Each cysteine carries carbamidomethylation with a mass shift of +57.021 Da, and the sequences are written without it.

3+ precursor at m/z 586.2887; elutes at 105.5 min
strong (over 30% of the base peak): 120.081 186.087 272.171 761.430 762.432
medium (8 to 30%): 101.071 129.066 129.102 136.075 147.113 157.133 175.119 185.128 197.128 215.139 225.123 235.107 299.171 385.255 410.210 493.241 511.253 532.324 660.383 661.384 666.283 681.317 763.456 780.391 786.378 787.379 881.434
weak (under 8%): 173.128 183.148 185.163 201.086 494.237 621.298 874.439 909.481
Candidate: AGQDFFPLTVNYQEK, probability 0.90
Modifications: none | Chemical formula: C81H117N19O25 | Calculated monoisotopic mass: 1755.8468 Da | Precursor mass error: -1.4 ppm | Intensity explained: 23% | Backbone bonds with an ion: 6 of 14 | Observed mass: 1755.844 Da
Assigned peaks:
- 120.081: Imm-F
- 881.434: y7
- 681.317: y5
- 101.071: a2
- 129.102: y1-H2O
- 780.391: y6
- 666.283: b6
- 136.075: Imm-Y
- 129.066: b2
- 147.113: y1

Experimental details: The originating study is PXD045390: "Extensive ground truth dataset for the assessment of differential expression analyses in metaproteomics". The digesting enzyme was trypsin. Measured on Orbitrap Exploris 480 (HCD).